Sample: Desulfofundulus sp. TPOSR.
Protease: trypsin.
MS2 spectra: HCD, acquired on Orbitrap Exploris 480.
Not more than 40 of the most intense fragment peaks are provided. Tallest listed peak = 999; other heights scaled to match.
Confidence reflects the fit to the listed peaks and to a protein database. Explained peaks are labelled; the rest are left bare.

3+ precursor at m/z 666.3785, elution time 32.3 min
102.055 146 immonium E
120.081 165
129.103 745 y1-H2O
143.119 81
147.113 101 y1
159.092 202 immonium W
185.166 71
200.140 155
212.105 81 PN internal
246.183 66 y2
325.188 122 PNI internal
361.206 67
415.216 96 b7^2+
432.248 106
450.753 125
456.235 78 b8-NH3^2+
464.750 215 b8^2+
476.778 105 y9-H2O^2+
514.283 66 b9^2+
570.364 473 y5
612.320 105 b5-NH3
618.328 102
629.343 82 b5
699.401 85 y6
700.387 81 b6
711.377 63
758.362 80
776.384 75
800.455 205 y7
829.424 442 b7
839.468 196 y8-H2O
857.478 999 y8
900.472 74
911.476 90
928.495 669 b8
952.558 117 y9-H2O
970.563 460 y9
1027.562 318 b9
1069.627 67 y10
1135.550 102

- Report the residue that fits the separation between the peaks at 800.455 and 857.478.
  The gap amounts to 57.023; the matching residue is glycine (G) at residue mass 57.021.

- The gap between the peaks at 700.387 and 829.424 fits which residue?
  The distance between the peaks is 129.037, which fits the residue mass of glutamate (E), 129.043.

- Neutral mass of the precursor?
  The expression (m/z − 1.00728) × 3 evaluates to 1996.114 Da.

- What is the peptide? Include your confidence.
  WTNKVAEVVLGTEPNIVK, probability 0.99

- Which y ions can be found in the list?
  y1, y2, y5, y6, y7, y8, y9 and y10.

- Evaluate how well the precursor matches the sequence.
  The mass error is +7.2 ppm, as the calculated m/z is 666.3737.